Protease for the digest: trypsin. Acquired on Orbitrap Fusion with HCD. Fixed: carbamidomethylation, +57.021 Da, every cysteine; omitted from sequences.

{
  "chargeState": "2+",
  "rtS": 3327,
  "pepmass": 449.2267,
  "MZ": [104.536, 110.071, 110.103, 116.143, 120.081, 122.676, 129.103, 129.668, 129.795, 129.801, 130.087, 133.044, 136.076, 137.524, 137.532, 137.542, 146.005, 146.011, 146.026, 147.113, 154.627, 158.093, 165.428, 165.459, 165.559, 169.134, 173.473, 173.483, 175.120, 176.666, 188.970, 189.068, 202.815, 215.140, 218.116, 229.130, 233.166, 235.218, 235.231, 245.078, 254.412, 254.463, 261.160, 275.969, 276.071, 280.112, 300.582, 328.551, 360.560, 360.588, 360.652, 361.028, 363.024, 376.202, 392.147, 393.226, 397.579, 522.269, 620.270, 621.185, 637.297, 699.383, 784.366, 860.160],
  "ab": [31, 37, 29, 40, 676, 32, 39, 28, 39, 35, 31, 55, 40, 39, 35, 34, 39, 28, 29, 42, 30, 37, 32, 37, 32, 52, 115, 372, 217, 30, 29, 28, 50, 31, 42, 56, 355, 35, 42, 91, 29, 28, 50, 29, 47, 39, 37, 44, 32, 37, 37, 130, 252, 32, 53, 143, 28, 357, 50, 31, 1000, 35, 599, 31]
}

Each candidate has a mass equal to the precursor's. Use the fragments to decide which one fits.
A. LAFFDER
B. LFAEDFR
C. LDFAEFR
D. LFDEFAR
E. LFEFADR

Answer D: LFDEFAR.

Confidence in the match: very high, 99%
Matched peaks: 120.081 (immonium F); 158.093 (y1-NH3); 175.120 (y1); 229.130 (y2-NH3); 233.166 (a2); 245.078 (internal DE); 261.160 (b2); 376.202 (y3-NH3); 392.147 (internal FDE); 393.226 (y3); 522.269 (y4); 620.270 (y5-NH3); 637.297 (y5); 784.366 (y6)